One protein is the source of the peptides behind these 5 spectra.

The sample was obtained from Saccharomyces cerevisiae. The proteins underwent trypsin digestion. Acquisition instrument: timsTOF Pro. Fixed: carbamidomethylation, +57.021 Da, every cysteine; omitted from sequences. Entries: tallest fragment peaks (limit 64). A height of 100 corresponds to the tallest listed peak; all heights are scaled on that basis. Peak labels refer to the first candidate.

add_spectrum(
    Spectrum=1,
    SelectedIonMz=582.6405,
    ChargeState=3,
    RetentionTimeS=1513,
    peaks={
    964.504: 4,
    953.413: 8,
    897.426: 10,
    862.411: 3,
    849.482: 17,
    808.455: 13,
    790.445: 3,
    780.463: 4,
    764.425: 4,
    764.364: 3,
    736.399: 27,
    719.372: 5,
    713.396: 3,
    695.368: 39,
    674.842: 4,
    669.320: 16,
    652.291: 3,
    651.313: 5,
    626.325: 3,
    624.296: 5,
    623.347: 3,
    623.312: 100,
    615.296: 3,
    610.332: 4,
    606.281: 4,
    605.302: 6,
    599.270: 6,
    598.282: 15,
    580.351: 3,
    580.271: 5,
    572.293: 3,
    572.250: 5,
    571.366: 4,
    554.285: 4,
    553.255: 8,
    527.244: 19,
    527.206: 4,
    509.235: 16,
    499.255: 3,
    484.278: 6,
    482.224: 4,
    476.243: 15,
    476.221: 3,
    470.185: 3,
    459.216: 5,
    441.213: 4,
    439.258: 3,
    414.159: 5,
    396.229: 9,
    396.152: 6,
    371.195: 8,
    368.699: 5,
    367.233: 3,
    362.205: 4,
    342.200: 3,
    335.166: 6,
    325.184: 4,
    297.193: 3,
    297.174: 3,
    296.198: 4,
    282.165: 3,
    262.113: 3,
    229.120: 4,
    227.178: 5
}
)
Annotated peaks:
362.205,y3
476.243,y4
623.312,y5
736.399,y6
368.699,y6 2+
849.482,y7
964.504,y8
610.332,y11 2+
414.159,b4
527.244,b5
598.282,b6
669.320,b7
897.426,b9
459.216,y4-NH3
605.302,y5-H2O
606.281,y5-NH3
719.372,y6-NH3
396.152,b4-H2O
509.235,b5-H2O
580.271,b6-H2O
651.313,b7-H2O
652.291,b7-NH3
325.184,internal PNI
342.200,internal LDL
Plausible peptides:
#1 DSPNIAALDLLFNSQK	near certain, 99%

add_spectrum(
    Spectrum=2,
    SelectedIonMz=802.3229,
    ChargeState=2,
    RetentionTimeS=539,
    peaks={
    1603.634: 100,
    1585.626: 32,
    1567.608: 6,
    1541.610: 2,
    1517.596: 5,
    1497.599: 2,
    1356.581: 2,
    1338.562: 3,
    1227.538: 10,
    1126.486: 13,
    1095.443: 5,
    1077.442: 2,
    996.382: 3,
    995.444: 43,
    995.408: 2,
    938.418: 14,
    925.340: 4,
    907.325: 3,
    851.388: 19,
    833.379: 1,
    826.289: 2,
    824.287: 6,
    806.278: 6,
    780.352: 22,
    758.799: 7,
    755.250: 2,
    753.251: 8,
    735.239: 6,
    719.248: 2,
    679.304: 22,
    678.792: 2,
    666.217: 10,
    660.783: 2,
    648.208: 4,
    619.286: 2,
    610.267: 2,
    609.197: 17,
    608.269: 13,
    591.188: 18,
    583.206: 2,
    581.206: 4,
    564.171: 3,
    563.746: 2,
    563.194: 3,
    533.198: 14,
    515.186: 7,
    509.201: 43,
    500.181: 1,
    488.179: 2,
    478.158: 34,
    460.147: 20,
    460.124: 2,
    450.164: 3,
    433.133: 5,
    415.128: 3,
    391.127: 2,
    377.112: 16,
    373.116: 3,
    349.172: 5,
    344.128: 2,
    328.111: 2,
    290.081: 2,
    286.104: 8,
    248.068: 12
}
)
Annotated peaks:
349.172,y3
509.201,y4
608.269,y5
679.304,y6
780.352,y7
851.388,y8
938.418,y9
995.444,y10
1126.486,y11
563.746,y11 2+
1227.538,y12
1356.581,y13
678.792,y13 2+
758.799,y14 2+
248.068,b2
377.112,b3
478.158,b4
609.197,b5
666.217,b6
753.251,b7
824.287,b8
925.340,b9
996.382,b10
1095.443,b11
833.379,y8-H2O
1338.562,y13-H2O
460.147,b4-H2O
591.188,b5-H2O
648.208,b6-H2O
735.239,b7-H2O
806.278,b8-H2O
907.325,b9-H2O
1077.442,b11-H2O
450.164,a4
581.206,a5
1603.634,precursor
290.081,internal CE
373.116,internal CET-H2O
391.127,internal CET
Plausible peptides:
#1 SCETMGSATAVCSDK	near certain, 99%

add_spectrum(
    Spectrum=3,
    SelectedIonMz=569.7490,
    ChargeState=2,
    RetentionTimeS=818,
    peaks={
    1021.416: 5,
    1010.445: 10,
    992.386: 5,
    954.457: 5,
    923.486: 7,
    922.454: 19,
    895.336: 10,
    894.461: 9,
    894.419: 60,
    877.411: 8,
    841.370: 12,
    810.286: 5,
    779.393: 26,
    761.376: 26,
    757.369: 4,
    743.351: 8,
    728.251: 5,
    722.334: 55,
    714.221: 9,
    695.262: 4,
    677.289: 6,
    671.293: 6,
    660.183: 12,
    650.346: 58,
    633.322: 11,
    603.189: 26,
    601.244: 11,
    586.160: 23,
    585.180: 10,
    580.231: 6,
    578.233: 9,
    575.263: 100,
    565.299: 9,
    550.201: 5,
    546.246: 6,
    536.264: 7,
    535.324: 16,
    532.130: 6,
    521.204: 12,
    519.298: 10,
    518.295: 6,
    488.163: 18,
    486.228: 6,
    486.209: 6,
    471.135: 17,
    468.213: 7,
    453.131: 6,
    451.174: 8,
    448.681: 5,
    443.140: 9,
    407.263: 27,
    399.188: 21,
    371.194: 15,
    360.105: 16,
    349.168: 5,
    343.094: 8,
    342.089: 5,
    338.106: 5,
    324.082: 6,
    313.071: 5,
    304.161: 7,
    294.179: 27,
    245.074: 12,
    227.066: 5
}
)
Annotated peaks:
294.179,y2
407.263,y3
535.324,y4
650.346,y5
779.393,y6
894.419,y7
245.074,b2
360.105,b3
992.386,b8
518.295,y4-NH3
633.322,y5-NH3
761.376,y6-H2O
877.411,y7-NH3
227.066,b2-H2O
342.089,b3-H2O
471.135,b4-H2O
586.160,b5-H2O
714.221,b6-H2O
488.163,internal DEDQ
Plausible peptides:
#1 EDDEDQLFK	near certain, 99%

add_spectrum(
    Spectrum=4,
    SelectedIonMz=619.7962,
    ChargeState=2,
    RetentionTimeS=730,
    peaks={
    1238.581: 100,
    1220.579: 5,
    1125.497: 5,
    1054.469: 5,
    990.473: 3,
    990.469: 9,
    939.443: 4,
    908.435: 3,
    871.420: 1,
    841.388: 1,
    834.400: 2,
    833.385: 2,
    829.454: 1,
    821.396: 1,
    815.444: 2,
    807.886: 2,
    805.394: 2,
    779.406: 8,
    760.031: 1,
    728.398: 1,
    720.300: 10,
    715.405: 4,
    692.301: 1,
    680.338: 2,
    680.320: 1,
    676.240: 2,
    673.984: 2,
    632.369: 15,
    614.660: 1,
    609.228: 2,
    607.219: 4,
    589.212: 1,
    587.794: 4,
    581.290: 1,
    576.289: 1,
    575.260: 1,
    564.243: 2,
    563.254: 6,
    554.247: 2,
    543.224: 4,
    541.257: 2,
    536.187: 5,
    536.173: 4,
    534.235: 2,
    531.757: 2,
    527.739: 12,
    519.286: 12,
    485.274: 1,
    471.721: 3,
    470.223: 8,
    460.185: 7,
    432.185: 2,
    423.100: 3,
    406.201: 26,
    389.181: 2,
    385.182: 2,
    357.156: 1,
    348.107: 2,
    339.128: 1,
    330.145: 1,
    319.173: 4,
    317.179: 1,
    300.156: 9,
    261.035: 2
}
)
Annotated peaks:
319.173,y3
406.201,y4
519.286,y5
632.369,y6
779.406,y7
939.443,y8
470.223,y8 2+
1054.469,y9
527.739,y9 2+
1125.497,y10
563.254,y10 2+
300.156,b3
460.185,b4
607.219,b5
720.300,b6
833.385,b7
389.181,y4-NH3
715.405,y7-CH4SO
990.469,y9-CH4SO
554.247,y10-H2O 2+
543.224,b5-CH4SO
589.212,b5-H2O
805.394,a7
587.794,precursor-CH4SO 2+
1238.581,precursor
423.100,internal DCM(ox)
536.187,internal DCM(ox)L
Plausible peptides:
#1 IADCM(ox)LISGSR	near certain, 99%

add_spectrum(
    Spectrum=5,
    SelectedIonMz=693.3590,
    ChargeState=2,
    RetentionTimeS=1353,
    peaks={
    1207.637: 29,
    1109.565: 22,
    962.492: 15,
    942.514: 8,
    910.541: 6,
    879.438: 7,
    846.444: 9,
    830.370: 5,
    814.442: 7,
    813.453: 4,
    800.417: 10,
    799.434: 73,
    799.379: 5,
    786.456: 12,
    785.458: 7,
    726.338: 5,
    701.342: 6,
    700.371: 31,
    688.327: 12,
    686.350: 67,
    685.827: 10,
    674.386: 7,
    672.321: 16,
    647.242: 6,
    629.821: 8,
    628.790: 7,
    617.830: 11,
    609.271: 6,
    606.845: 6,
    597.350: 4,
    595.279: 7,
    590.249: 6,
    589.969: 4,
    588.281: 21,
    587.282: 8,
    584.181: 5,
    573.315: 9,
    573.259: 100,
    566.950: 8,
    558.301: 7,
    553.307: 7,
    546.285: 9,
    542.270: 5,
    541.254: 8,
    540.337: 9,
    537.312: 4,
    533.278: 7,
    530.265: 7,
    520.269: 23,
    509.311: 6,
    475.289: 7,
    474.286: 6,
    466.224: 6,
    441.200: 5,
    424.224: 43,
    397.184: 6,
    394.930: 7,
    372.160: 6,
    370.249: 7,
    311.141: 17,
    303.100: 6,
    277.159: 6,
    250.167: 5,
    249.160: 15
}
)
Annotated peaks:
573.259,y5
686.350,y6
799.434,y7
962.492,y8
1109.565,y9
277.159,b2
424.224,b3
587.282,b4
700.371,b5
813.453,b6
546.285,y9-H2O 2+
249.160,a2
785.458,a6
311.141,internal FY
537.312,internal LFYI
Plausible peptides:
#1 YLFYIIPEDGR	near certain, 99%

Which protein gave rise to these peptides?
Calcium-transporting ATPase 2 (PMC1, P38929).

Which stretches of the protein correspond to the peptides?
IADCMLISGSR (288-298), YLFYIIPEDGR (363-373), SCETMGSATAVCSDK (432-446), EDDEDQLFK (551-559), DSPNIAALDLLFNSQK (711-726).

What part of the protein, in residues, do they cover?
5% of the sequence (62 out of 1173 residues).